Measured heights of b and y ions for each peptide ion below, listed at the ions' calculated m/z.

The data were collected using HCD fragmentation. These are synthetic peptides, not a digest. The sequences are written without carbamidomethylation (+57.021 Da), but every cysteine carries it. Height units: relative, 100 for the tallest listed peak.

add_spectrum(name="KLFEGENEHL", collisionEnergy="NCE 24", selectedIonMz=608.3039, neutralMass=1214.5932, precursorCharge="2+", mz=[132.1019, 242.1863, 269.1608, 389.2547, 398.2034, 487.7143, 512.2463, 518.2973, 542.7565, 544.2563, 641.2889, 698.3104, 704.3614, 818.4043, 827.3530, 947.4469, 974.4214, 1084.5059, 1087.5055], rel=[2, 15, 18, 8, 2, 2, 7, 10, 100, 2, 3, 29, 3, 2, 19, 28, 76, 2, 46], ion=["y1+", "b2+", "y2+", "b3+", "y3+", "y8++", "y4+", "b4+", "b9++", "y9++", "y5+", "y6+", "b6+", "b7+", "y7+", "b8+", "y8+", "b9+", "y9+"])

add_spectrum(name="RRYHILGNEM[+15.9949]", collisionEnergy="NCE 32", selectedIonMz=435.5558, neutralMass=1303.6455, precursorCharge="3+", mz=[166.0532, 295.0958, 307.1695, 313.2095, 363.7115, 420.2536, 448.7643, 476.2728, 505.7858, 570.3071, 613.3317], rel=[35, 1, 15, 1, 15, 17, 21, 2, 100, 36, 2], ion=["y1+", "y2+", "b4++", "b2+", "b5++", "b6++", "b7++", "b3+", "b8++", "b9++", "b4+"])

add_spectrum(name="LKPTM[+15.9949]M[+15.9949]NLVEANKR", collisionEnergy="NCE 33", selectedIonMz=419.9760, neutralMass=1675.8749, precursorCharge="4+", mz=[175.1190, 209.1321, 242.1863, 244.6506, 303.2139, 309.1719, 358.7061, 364.1940, 415.2481, 417.2568, 424.7039, 472.2696, 479.2393, 488.2939, 521.9376, 545.7873, 587.3221, 617.3365, 669.8289, 716.4050, 829.4890, 848.4005, 943.5320], rel=[22, 1, 7, 5, 5, 6, 12, 1, 5, 11, 4, 5, 3, 40, 2, 3, 4, 100, 2, 40, 4, 3, 2], ion=["y1+", "y3++", "b2+", "y4++", "y2+", "y5++", "y6++", "y9+++", "y7++", "y3+", "b7++", "y8++", "y12+++", "y4+", "y13+++", "y9++", "b5+", "y5+", "y11++", "y6+", "y7+", "b7+", "y8+"])

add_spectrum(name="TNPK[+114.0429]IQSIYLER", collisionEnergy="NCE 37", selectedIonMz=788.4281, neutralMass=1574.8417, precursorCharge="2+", mz=[175.1190, 216.0979, 304.1616, 313.1506, 417.2456, 555.2885, 580.3090, 632.3564, 668.3726, 680.8828, 693.3930, 780.4250, 908.4836, 1021.5677, 1263.7056, 1360.7583], rel=[30, 15, 7, 1, 9, 2, 21, 4, 4, 38, 12, 43, 82, 100, 19, 25], ion=["y1+", "b2+", "y2+", "b3+", "y3+", "b4+", "y4+", "y9++", "b5+", "y10++", "y5+", "y6+", "y7+", "y8+", "y9+", "y10+"])

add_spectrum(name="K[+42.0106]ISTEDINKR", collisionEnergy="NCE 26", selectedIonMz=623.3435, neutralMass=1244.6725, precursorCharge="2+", mz=[175.1190, 284.1969, 371.2289, 417.2568, 481.7487, 530.3409, 536.2877, 538.2908, 601.3192, 645.3679, 716.3461, 774.4105, 875.4581, 962.4902, 1071.5681, 1075.5742], rel=[9, 26, 8, 4, 15, 7, 28, 5, 1, 7, 3, 8, 13, 100, 1, 6], ion=["y1+", "b2+", "b3+", "y3+", "y8++", "y4+", "b9++", "y9++", "b5+", "y5+", "b6+", "y6+", "y7+", "y8+", "b9+", "y9+"])

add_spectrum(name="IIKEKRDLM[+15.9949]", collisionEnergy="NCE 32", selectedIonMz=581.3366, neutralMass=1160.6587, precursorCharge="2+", mz=[166.0532, 227.1754, 279.1373, 442.2716, 468.2526, 484.3130, 498.8137, 524.7946, 550.2654, 678.3604, 807.4029, 883.5359, 935.4979], rel=[22, 14, 6, 5, 100, 8, 14, 50, 8, 26, 54, 12, 96], ion=["y1+", "b2+", "y2+", "b7++", "y7++", "b4+", "b8++", "y8++", "y4+", "y5+", "y6+", "b7+", "y7+"])

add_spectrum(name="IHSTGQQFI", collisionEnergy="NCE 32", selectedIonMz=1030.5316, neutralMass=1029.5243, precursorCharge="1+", mz=[132.1019, 251.1503, 279.1703, 338.1823, 407.2289, 439.2299, 496.2514, 624.3100, 693.3566, 752.3686, 780.3887, 899.4370, 917.4476], rel=[4, 100, 5, 48, 13, 12, 15, 64, 6, 70, 16, 69, 53], ion=["y1+", "b2+", "y2+", "b3+", "y3+", "b4+", "b5+", "b6+", "y6+", "b7+", "y7+", "b8+", "y8+"])

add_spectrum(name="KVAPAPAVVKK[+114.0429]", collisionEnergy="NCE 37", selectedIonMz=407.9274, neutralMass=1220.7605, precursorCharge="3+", mz=[228.1707, 261.1557, 282.6788, 299.2078, 378.2423, 389.2507, 396.2605, 467.2976, 488.3191, 587.3875, 635.3875, 658.4246, 734.4559, 755.4774, 826.5145], rel=[29, 39, 4, 42, 15, 62, 19, 100, 31, 16, 13, 14, 2, 7, 1], ion=["b2+", "y1+", "b6++", "b3+", "y6++", "y2+", "b4+", "b5+", "y3+", "y4+", "b7+", "y5+", "b8+", "y6+", "y7+"])